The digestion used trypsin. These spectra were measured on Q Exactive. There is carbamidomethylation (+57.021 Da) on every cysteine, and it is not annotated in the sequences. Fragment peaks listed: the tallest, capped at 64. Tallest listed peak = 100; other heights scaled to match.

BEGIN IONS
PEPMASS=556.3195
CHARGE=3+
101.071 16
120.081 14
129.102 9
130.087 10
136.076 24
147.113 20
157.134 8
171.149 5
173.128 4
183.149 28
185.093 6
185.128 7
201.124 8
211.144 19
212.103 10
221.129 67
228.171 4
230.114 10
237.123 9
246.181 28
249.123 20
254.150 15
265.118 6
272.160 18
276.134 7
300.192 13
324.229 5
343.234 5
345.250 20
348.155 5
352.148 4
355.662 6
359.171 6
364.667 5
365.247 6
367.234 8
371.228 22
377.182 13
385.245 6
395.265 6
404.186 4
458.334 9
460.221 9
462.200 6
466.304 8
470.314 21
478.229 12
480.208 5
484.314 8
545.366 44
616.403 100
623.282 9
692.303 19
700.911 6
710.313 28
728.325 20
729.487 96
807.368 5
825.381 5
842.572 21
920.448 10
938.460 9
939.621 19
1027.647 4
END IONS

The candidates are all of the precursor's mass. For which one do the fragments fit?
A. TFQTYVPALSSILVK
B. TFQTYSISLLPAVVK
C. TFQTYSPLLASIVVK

Choice C, TFQTYSPLLASIVVK.

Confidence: 99%
Annotation: {"101.07": "imm Q", "120.08": "imm F", "129.10": "y(1)-H2O", "130.09": "y(1)-NH3", "136.08": "imm Y", "147.11": "y(1)", "157.13": "internal-LA-CO", "173.13": "y(3)++", "183.15": "internal-PL-CO", "185.09": "internal-SP", "185.13": "internal-LA", "201.12": "internal-SI", "211.14": "internal-PL", "212.10": "internal-QT-H2O", "221.13": "a(2)", "228.17": "y(2)-H2O", "230.11": "internal-QT", "237.12": "internal-TY-CO", "246.18": "y(2)", "249.12": "b(2)", "254.15": "internal-LAS-H2O", "265.12": "internal-TY", "272.16": "internal-LAS", "276.13": "internal-FQ", "300.19": "y(6)-NH3++", "324.23": "internal-PLL", "345.25": "y(3)", "348.16": "internal-YSP", "352.15": "internal-TYS", "359.17": "b(3)-H2O", "365.25": "y(7)++", "371.23": "internal-ASIV", "377.18": "b(3)", "385.25": "internal-LLAS", "395.27": "internal-PLLA", "458.33": "y(4)", "460.22": "b(4)-H2O", "470.31": "y(9)++", "478.23": "b(4)", "480.21": "internal-QTYS", "545.37": "y(5)", "616.40": "y(6)", "623.28": "b(5)-H2O", "700.91": "y(13)-H2O++", "710.31": "b(6)-H2O", "728.33": "b(6)", "729.49": "y(7)", "807.37": "b(7)-H2O", "825.38": "b(7)", "842.57": "y(8)", "920.45": "b(8)-H2O", "938.46": "b(8)", "939.62": "y(9)"}